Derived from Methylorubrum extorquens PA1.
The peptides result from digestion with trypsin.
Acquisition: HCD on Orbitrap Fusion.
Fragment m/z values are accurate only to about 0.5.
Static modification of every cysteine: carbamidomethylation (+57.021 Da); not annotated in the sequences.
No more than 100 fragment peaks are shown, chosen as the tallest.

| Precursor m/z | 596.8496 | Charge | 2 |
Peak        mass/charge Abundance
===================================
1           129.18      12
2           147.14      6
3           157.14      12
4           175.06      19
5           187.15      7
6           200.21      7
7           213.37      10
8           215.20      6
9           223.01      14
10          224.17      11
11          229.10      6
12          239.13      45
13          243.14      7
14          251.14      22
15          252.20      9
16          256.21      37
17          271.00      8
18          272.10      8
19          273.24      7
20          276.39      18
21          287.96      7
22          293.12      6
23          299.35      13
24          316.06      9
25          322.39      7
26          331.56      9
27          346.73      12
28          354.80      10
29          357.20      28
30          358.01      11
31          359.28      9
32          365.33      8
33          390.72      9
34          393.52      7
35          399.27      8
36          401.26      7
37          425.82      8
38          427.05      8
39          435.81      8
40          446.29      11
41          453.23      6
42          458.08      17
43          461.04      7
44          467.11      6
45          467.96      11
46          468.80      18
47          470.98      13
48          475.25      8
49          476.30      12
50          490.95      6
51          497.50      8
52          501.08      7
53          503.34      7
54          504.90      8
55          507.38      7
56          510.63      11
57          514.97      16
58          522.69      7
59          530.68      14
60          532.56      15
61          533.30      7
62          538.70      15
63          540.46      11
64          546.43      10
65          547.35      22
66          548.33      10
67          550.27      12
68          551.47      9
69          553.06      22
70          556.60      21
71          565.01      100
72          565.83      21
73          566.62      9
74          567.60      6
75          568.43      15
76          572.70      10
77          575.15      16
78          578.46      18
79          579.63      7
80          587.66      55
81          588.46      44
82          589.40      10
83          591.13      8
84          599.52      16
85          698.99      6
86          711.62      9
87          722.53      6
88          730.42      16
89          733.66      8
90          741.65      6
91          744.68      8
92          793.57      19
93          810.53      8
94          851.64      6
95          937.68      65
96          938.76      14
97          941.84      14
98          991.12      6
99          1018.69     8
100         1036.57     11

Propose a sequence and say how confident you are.
VRPVAAQAPAGR, confident, 99%

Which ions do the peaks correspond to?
[(157.14, "y1-H2O"), (175.06, "y1"), (215.20, "y2-NH3"), (239.13, "b2-NH3"), (256.21, "b2"), (587.66, "precursor-H2O++"), (599.52, "y6"), (722.53, "b7"), (741.65, "y8"), (793.57, "b8"), (937.68, "y10"), (938.76, "y10 M+1"), (1018.69, "b11")]

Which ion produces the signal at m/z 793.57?
m/z 793.57 is assigned as b8, that is, the first 8 residues (VRPVAAQA), charge 1+.

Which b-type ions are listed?
b2, b7, b8 and b11.

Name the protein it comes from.
Anti-sigma K factor RskA C-terminal domain-containing protein (TK0001_1604, A0A2N9ALG9), residues 180 to 191; number of other genes with the same peptide: 1.